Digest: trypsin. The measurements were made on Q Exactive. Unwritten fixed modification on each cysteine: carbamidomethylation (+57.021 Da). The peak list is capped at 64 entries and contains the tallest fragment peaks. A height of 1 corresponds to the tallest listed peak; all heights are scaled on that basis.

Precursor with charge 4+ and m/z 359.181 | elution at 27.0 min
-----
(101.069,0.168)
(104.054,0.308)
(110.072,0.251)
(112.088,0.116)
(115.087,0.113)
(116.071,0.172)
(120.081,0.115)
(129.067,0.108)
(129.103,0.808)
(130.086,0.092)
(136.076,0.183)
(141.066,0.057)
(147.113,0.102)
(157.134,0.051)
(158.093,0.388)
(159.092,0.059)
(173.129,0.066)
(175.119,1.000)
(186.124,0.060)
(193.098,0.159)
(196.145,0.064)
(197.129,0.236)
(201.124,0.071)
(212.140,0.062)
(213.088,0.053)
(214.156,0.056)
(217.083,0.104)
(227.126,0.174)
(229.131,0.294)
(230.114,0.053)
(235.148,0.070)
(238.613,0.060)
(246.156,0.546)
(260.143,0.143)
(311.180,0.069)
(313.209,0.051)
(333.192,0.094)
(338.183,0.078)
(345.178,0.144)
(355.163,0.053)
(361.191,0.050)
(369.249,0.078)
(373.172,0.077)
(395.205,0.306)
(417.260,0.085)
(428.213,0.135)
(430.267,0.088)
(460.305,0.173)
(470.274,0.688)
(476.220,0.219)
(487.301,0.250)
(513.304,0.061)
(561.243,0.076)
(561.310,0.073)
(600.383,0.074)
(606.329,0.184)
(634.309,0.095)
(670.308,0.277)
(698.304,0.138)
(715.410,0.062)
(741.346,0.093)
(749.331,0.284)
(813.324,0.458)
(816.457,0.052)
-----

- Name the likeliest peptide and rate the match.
  M(+15.99)RQEHDLLGYR [99%]

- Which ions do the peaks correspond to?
  y1 175.119
y2 338.183
y3 395.205
b4 561.243
b5 698.304
b6 813.324
y1-17 158.093
b5-64 634.309
b6-64 749.331
a5 670.308
imm. M 104.054
imm. H 110.072
imm. R-17 112.088
imm. Y 136.076
Further peaks fit a co-eluting peptide: MKTDIQIAR (3+), giving y2 246.156, b2 260.143, b3 361.191, b4 476.220, y4 487.301, y5 600.383, y6 715.410, y7 816.457